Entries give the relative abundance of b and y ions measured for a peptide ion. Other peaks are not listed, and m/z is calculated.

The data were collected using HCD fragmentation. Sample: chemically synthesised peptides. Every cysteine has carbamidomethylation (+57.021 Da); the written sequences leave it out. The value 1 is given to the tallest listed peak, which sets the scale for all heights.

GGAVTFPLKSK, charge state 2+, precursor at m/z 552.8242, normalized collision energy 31
115.050 0.030 b2
147.113 0.150 y1
186.087 0.520 b3
234.145 0.130 y2
285.156 0.200 b4
286.692 0.020 y5++
360.226 0.030 y6++
362.240 0.130 y3
386.203 0.150 b5
410.750 0.060 y7++
460.284 0.160 y8++
475.324 0.030 y4
495.803 0.100 y9++
524.313 0.060 y10++
533.272 0.030 b6
572.377 0.890 y5
719.445 0.480 y6
820.493 1.000 y7
919.561 0.110 y8
958.536 0.020 b10

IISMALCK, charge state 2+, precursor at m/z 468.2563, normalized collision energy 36
147.113 0.140 y1
227.175 0.150 b2
307.143 1.000 y2
314.207 0.010 b3
420.228 0.310 y3
491.265 0.270 y4
622.305 0.100 y5
709.337 0.610 y6
822.421 0.120 y7

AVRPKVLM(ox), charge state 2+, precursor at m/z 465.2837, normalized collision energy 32
166.053 1.000 y1
171.113 0.066 b2
276.684 0.011 b5++
279.137 0.406 y2
326.219 0.143 b6++
327.214 0.286 b3
378.206 0.011 y3
382.761 0.231 b7++
429.765 0.011 y7++
552.362 0.352 b5
603.353 0.088 y5
651.430 0.549 b6
759.455 0.033 y6
764.514 0.330 b7

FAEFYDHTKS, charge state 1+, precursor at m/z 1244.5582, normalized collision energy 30
219.113 0.200 b2
348.155 0.380 b3
472.251 0.770 y4
587.278 0.320 y5
750.342 0.300 y6
773.314 0.190 b6
897.410 0.220 y7
910.373 1.000 b7
1011.421 0.590 b8
1139.516 0.580 b9

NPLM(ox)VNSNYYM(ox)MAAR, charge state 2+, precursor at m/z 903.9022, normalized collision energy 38
175.119 0.671 y1
212.103 0.671 b2
246.156 0.205 y2
317.193 0.288 y3
325.187 1.000 b3
448.234 0.233 y4
472.222 0.425 b4
571.291 0.082 b5
595.269 0.068 y5
758.332 0.192 y6
921.396 0.082 y7
1035.439 0.068 y8
1122.471 0.164 y9
1236.514 0.219 y10
1335.582 0.068 y11